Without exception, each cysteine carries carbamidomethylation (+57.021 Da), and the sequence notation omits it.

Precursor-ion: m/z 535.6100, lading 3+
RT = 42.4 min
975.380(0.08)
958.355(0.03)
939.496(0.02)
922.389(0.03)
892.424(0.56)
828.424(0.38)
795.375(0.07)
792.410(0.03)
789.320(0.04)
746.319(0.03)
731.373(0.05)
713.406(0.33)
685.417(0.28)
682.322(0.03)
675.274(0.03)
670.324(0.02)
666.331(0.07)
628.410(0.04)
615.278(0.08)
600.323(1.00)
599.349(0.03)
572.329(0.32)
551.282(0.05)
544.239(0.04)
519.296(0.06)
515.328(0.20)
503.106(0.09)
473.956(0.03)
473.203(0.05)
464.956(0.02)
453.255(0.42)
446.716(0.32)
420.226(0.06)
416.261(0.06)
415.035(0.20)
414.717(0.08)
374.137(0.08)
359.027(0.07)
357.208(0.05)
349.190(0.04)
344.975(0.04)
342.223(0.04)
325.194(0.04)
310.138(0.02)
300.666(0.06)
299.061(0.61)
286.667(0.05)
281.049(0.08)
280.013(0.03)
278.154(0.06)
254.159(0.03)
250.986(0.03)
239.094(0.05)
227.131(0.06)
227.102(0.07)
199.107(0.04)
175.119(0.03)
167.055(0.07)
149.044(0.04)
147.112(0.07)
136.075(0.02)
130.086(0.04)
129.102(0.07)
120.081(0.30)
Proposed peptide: RPAQFLPEM(ox)VAAMK
P(correct): 90%
Alternatives: nothing close
Modifications: oxidation on M9
Elemental formula: C71H117N19O19S2
Theoretical neutral mass: 1603.8215 Da
Mass error: -8.3 ppm
Share of listed intensity explained: 70%
Bond coverage: 12 of 13
Organism: Homo sapiens
Precursor neutral mass: 1603.808 Da
Order not shown by the fragments: R1-P2
Marked peaks:
120.081	immonium F
129.102	y1-H2O
130.086	y1-NH3
147.112	y1
199.107	int(PE-CO)
227.102	int(PE)
227.131	b4^2
254.159	b2
278.154	y2
300.666	b5^2
325.194	b3
349.190	y3
357.208	b6^2
374.137	int(PEM(ox))
414.717	y8-CH4SO^2
420.226	y4
446.716	y8^2
453.255	b4
473.203	int(PEM(ox)V)
519.296	y5
544.239	int(PEM(ox)VA)
572.329	a5
600.323	b5
615.278	int(PEM(ox)VAA)
666.331	y6
685.417	a6
713.406	b6
731.373	y7-CH4SO
795.375	y7
828.424	y8-CH4SO
892.424	y8
939.496	b8

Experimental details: Sample from Homo sapiens. Digested with trypsin. Ions fragmented via HCD.